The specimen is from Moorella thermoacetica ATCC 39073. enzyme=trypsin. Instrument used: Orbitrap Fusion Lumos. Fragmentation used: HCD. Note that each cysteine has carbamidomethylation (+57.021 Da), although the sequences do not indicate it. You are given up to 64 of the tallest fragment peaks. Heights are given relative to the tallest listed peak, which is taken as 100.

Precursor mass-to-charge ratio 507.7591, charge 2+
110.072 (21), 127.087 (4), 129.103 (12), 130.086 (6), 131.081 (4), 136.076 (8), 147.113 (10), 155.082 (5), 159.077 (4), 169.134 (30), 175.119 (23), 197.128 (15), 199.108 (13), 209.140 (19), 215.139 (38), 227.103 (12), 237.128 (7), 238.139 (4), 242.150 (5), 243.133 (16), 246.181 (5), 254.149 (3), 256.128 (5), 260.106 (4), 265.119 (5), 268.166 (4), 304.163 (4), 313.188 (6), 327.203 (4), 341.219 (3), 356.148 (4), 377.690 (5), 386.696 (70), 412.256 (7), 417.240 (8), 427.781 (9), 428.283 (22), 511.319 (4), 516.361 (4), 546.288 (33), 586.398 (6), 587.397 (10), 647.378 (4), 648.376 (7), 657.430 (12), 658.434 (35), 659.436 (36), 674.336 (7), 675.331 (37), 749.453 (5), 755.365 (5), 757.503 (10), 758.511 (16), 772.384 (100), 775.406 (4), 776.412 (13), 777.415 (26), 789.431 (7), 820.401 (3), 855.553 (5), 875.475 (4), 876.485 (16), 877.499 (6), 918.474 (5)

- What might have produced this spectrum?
  LEPEELER
Confidence in the match: 99%

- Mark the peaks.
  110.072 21 unknown
127.087 4 unknown
129.103 12 unknown
130.086 6 unknown
131.081 4 unknown
136.076 8 unknown
147.113 10 unknown
155.082 5 unknown
159.077 4 unknown
169.134 30 unknown
175.119 23 y1
197.128 15 unknown
199.108 13 int(EP-CO)
209.140 19 unknown
215.139 38 a2
227.103 12 int(EP)
237.128 7 unknown
238.139 4 unknown
242.150 5 unknown
243.133 16 b2
246.181 5 unknown
254.149 3 unknown
256.128 5 unknown
260.106 4 unknown
265.119 5 unknown
268.166 4 unknown
304.163 4 y2
313.188 6 unknown
327.203 4 unknown
341.219 3 unknown
356.148 4 int(EPE)
377.690 5 y6-H2O 2+
386.696 70 y6 2+
412.256 7 unknown
417.240 8 unknown
427.781 9 unknown
428.283 22 unknown
511.319 4 unknown
516.361 4 unknown
546.288 33 y4
586.398 6 unknown
587.397 10 unknown
647.378 4 unknown
648.376 7 unknown
657.430 12 unknown
658.434 35 unknown
659.436 36 unknown
674.336 7 unknown
675.331 37 y5
749.453 5 unknown
755.365 5 y6-NH3
757.503 10 unknown
758.511 16 unknown
772.384 100 y6
775.406 4 unknown
776.412 13 unknown
777.415 26 unknown
789.431 7 unknown
820.401 3 unknown
855.553 5 unknown
875.475 4 unknown
876.485 16 unknown
877.499 6 unknown
918.474 5 unknown

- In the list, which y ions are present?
  y1, y2, y4, y5 and y6.

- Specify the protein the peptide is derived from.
  Iron-only hydrogenase maturation protein HydG (Moth_1734, Q2RHQ4), residues 111 to 118 (not unique: other genes encoding it, 2).